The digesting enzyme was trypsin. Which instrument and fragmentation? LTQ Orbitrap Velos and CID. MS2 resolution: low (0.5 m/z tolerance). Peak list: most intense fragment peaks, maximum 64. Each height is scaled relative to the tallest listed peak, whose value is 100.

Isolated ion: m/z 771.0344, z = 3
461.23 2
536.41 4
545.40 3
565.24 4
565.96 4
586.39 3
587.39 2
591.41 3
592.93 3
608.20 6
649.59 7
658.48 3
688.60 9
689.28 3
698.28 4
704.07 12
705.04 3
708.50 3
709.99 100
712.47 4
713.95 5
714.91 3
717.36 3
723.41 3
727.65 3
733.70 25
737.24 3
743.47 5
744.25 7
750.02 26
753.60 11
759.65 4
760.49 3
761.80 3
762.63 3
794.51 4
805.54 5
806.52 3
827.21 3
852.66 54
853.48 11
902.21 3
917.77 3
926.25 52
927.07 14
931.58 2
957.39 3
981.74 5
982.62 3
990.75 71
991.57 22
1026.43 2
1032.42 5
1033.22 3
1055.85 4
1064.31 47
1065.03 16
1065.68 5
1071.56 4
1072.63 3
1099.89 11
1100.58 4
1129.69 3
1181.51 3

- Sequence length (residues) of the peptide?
  18 residues long.

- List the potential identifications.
    LAM(ox)EFYNELLNYAHYFTR, 99%

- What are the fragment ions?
    709.99 y16³⁺
  990.75 y15²⁺
  852.66 y13²⁺
  926.25 y14²⁺
  1064.31 y16²⁺
  733.70 y17³⁺
  1099.89 y17²⁺
  608.20 b5
  713.95 y11²⁺
  1071.56 y8
  794.51 y6
  957.39 y7
  723.41 y5
  586.39 y4
  592.93 y9²⁺
  1072.63 y8 M+1
  461.23 b4

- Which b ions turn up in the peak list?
  b4 and b5.